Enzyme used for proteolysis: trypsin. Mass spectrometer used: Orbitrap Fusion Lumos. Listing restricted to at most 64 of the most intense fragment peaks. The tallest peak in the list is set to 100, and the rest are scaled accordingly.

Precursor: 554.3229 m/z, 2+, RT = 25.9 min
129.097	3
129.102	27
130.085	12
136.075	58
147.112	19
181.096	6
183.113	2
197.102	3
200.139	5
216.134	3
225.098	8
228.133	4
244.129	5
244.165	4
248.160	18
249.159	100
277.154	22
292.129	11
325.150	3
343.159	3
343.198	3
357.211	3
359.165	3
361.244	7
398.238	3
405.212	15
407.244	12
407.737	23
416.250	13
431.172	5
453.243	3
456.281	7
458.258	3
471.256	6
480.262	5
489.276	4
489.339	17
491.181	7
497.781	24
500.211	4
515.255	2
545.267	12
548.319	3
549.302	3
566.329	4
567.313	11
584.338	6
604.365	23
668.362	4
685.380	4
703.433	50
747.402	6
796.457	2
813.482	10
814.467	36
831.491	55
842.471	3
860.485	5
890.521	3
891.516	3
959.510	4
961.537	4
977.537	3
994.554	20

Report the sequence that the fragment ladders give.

The precursor at m/z 554.3229, charge 2+, has a neutral mass of 1106.631 Da.

y series, read from the C-terminus, beginning at water plus a proton (19.018):
y1 147.112: +128.094 = K
y2 248.160: +101.048 = T
y3 361.244: +113.084 = L/I
y4 489.339: +128.095 = K
y5 604.365: +115.026 = D
y6 703.433: +99.068 = V
y7 831.491: +128.058 = Q
y8 994.554: +163.063 = Y
Delta mass, final y ion to intact peptide (MH+): 113.08 = L/I

b-ion ladder, read starting at the N-terminus, from a single proton (1.007):
b2 277.154: +276.147 = a gap, perhaps L/I + Y
b3 405.212: +128.058 = Q
b? 747.402: +342.190 = a gap, perhaps R + W
b? 860.485: +113.083 = L/I
b? 961.537: +101.052 = T
The gap from the last b ion to the whole peptide (MH+, less water) is 128.09, which corresponds to K

The peptide matched here is LYQVDKITK; its mass is calculated as 1106.634 Da. The steps do not tell L from I, so the letters chosen there are not shown by the ladders.

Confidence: confident
What each peak is: a2 at 249.159, imm Y at 136.075, y7 at 831.491, y6 at 703.433, y7-NH3 at 814.467, y1-H2O at 129.102, y8^2 at 497.781, y7-NH3^2 at 407.737, y5 at 604.365, b2 at 277.154, y8 at 994.554, y1 at 147.112, y2 at 248.160, y4 at 489.339, b3 at 405.212, y7^2 at 416.250, y7-H2O^2 at 407.244, y1-NH3 at 130.085, internal-YQ at 292.129, y7-H2O at 813.482, internal-VDKI at 456.281, y3 at 361.244, b6 at 747.402, internal-QVDK at 471.256, internal-DK at 244.129, internal-QV-CO at 200.139, b7 at 860.485, b8 at 961.537, internal-QV at 228.133, internal-VDK at 343.198, internal-DK-CO at 216.134, b7-H2O at 842.471, y8-NH3 at 977.537, internal-QVD at 343.159, internal-DKI at 357.211, internal-DKIT at 458.258